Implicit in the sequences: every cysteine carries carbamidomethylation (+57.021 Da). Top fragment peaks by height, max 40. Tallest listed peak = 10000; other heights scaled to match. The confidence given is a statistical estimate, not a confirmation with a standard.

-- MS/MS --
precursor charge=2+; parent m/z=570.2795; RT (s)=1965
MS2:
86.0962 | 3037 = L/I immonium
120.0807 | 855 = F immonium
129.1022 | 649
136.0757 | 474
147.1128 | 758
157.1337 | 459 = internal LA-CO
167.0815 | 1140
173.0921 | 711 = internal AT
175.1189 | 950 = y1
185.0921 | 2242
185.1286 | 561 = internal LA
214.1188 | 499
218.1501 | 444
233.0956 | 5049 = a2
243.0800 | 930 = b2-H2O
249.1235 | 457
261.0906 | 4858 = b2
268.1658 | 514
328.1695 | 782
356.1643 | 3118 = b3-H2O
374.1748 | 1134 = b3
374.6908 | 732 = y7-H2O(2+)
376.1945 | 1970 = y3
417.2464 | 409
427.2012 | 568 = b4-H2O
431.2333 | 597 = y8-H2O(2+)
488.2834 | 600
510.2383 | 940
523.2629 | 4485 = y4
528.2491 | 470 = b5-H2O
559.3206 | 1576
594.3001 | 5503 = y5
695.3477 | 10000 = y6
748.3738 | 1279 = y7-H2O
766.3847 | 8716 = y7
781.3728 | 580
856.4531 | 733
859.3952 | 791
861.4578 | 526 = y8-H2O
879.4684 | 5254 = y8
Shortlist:
- EMLATAFSNR (confidence 0.99)
PTMs: none | Elemental formula: C48H78N14O16S | Share of listed intensity explained: 82% | Bonds covered: 7 of 9 | Measured neutral mass: 1138.544 Da

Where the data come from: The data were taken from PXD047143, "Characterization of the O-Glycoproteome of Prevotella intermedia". The specimen is from Prevotella intermedia ATCC 25611 = DSM 20706. Proteins were proteolysed with trypsin. Data acquired on Orbitrap Fusion Lumos.